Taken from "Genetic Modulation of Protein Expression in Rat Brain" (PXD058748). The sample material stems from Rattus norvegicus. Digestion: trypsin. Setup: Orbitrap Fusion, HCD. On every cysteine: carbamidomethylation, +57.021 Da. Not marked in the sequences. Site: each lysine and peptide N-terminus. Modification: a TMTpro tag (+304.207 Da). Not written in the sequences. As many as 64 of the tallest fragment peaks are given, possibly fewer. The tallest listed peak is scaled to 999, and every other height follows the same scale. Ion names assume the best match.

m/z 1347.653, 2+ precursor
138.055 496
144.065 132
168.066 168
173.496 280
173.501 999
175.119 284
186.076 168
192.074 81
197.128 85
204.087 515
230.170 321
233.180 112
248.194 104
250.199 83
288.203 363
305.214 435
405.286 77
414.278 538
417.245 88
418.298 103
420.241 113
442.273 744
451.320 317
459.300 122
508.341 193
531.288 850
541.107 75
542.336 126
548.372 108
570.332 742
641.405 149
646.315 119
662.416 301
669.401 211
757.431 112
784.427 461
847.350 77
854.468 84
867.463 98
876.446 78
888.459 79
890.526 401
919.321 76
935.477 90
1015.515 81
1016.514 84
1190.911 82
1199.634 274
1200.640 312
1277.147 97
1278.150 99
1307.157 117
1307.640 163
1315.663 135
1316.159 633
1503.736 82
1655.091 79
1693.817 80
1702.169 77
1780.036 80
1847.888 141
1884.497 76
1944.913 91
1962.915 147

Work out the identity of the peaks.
[(175.12, "y1"), (288.20, "y2"), (417.25, "y3"), (531.29, "y4"), (646.32, "y5"), (1015.52, "y8"), (1199.63, "y10"), (442.27, "b1"), (570.33, "b2"), (669.40, "b3"), (784.43, "b4"), (867.46, "b5-CH4SO"), (414.28, "a1"), (542.34, "a2"), (641.41, "a3"), (1315.66, "parent-CH4SO(2+)"), (305.21, "intact tag"), (1016.51, "y8 M+1"), (1200.64, "y10 M+1")]

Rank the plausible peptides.
- HQVDM[Oxidation]ASYQDAIQQLDNELR, high, 99%

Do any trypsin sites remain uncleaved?
Missed cleavages: none.

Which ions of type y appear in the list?
y1, y2, y3, y4, y5, y8 and y10.

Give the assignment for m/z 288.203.
The ion observed at m/z 288.203 is y2. It represents the last 2 residues (LR), charge 1+.

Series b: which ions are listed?
b1, b2, b3 and b4.